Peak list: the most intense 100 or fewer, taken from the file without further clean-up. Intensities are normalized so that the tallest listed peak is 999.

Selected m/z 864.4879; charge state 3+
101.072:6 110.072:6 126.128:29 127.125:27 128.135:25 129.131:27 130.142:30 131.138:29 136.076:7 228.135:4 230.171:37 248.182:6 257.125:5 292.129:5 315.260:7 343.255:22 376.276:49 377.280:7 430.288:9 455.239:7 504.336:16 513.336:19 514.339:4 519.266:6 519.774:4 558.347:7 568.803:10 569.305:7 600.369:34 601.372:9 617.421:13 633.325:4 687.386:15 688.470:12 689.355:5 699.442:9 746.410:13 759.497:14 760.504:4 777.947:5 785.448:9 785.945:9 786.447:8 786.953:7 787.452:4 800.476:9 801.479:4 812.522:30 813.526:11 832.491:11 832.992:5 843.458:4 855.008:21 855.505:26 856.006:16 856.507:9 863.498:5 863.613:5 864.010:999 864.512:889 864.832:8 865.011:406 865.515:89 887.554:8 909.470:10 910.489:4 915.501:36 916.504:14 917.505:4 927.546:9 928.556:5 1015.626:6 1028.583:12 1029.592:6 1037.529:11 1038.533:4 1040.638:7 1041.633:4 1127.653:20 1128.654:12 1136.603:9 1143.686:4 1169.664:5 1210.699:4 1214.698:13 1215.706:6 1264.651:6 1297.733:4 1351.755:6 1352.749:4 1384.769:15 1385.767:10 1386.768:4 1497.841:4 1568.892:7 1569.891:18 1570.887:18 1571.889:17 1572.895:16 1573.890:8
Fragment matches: 376.276 y1, 230.171 whole tag, 130.142 reporter, 126.128 reporter, 131.138 reporter, 127.125 reporter, 129.131 reporter, 128.135 reporter, 504.336 y2, 759.497 y5, 746.410 b4, 1214.698 y9, 617.421 y3, 1037.529 b6, 909.470 b5, 1136.603 b7, 887.554 y6, 377.280 y1 iso1, 136.076 imm(Y), 1264.651 b8, 101.072 imm(Q), 1015.626 y7, 1215.706 y9 iso1, 760.504 y5 iso1, 633.325 b3, 1143.686 y8, 1038.533 b6 iso1
Peptide matches:
* (+229.16)-M(+15.99)QQLYQVQLAQQQAALQK(+229.16) - 0.99
Modifications: a TMT 6/10/11-plex tag on the N-terminus, oxidation on M1 and a TMT 6/10/11-plex tag on K18
Monoisotopic mass: 2590.4307 Da
Matched intensity: 12%
Cleavages seen: 14 of 17
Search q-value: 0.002
Order taken from the database: M1-Q3

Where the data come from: The sample is from Rattus norvegicus. Proteolytic enzyme: trypsin. Instrument = Q Exactive HF; fragmentation = HCD.